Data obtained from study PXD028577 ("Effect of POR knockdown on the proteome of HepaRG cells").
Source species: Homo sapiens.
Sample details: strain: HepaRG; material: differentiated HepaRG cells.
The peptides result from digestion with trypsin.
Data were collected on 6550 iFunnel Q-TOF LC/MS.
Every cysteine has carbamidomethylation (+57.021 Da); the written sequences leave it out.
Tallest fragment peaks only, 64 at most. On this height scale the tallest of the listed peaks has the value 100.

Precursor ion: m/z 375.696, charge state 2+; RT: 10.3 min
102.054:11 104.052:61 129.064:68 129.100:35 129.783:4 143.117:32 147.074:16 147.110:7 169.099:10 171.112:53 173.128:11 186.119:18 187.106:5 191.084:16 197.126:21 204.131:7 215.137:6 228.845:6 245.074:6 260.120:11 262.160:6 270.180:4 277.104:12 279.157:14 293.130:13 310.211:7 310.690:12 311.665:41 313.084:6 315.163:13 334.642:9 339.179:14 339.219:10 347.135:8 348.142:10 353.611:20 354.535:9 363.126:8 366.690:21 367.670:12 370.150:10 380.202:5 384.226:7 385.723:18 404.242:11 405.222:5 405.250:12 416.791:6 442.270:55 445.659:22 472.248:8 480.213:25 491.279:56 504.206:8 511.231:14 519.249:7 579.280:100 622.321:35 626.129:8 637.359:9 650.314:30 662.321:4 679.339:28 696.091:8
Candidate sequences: {"AGMSSLKG": "very strong"}
PTMs: none; Calculated monoisotopic mass: 749.3742 Da; Bond coverage: 5 of 7; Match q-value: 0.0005; Protein match: T-complex protein 1 subunit zeta (CCT6A, P40227); Observed mass: 749.377 Da; Stretches of unproven order: S5-L6, K7-G8
Annotation: 104.052 is immonium M; 129.064 is b2; 187.106 is y2-NH3; 204.131 is y2; 311.665 is y6++; 347.135 is b4; 366.690 is p-H2O++; 404.242 is y4; 491.279 is y5; 622.321 is y6; 662.321 is y7-NH3; 679.339 is y7